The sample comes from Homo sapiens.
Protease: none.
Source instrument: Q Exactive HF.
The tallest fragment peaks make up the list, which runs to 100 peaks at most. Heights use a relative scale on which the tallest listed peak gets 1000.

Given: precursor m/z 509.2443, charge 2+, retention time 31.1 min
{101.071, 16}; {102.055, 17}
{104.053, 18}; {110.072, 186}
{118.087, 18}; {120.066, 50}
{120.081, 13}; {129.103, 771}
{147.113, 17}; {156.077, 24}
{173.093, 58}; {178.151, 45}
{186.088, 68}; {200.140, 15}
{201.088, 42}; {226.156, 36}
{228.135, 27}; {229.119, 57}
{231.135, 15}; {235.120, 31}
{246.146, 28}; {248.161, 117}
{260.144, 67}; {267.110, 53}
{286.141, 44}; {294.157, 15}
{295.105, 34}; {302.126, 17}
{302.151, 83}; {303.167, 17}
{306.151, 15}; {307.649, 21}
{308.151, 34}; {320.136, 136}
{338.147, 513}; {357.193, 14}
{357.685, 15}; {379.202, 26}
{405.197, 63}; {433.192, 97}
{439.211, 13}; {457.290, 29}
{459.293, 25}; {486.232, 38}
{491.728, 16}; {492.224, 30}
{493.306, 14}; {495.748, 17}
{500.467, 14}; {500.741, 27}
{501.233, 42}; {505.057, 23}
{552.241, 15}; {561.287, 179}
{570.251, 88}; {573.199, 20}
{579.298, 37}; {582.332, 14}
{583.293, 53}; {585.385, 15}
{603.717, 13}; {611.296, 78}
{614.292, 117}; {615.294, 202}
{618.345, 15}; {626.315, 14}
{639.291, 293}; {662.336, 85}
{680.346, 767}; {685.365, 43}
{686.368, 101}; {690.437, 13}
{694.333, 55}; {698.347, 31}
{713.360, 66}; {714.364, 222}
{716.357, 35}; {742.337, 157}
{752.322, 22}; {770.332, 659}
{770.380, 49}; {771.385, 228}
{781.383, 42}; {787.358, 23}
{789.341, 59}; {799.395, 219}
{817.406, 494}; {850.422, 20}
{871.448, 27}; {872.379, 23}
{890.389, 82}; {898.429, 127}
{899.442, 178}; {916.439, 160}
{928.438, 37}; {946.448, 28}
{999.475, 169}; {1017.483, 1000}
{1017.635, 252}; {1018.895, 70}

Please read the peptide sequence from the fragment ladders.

A neutral mass of 1016.474 Da follows from the precursor at m/z 509.2443 with charge 2+.

With water plus a proton (19.018) as the starting point, the y ladder from the C-terminus reads:
y1 120.066: +101.048 = T
y2 248.161: +128.095 = K
y3 379.202: +131.041 = M
y5 583.293: +204.091 = tentatively F + G, order unknown
y6 680.346: +97.053 = P
y7 817.406: +137.060 = H
y8 946.448: +129.042 = E
From the final y ion to the full peptide (MH+): 71.03 = A

We read the b series from the N-terminus, starting from a proton (1.007):
b2 201.088: +200.081 = tentatively A + E, or C + P, order unknown
b3 338.147: +137.059 = H
b5 492.224: +154.077 = tentatively G + P, order unknown
b6 639.291: +147.067 = F
b7 770.332: +131.041 = M
b8 898.429: +128.097 = K
The whole peptide (MH+ - H2O) lies 101.04 above the last b ion, matching T

Across the two ladders, b 492.224 to the complement of y 583.293: 57.03 = G

The assignment is AEHPGFMKT, and calculation gives its mass as 1016.475 Da.

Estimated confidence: 99%
Fragment matches: y1 = 120.066 | y2 = 248.161 | y3 = 379.202 | y5 = 583.293 | y6 = 680.346 | y7 = 817.406 | y8 = 946.448 | b2 = 201.088 | b3 = 338.147 | b5 = 492.224 | b6 = 639.291 | b7 = 770.332 | b8 = 898.429 | y1-H2O = 102.055 | y2-NH3 = 231.135 | y6-H2O = 662.336 | y7-H2O = 799.395 | y8-H2O = 928.438 | b3-H2O = 320.136 | b7-H2O = 752.322 | a2 = 173.093 | a6 = 611.296 | a7 = 742.337 | precursor = 1017.483 | int. HP = 235.120 | int. MK = 260.144 | int. EH = 267.110 | int. PGF = 302.151 | int. PGFM = 433.192 | int. HPGF = 439.211 | int. PGFMK = 561.287 | imm. M = 104.053 | imm. H = 110.072 | imm. F = 120.081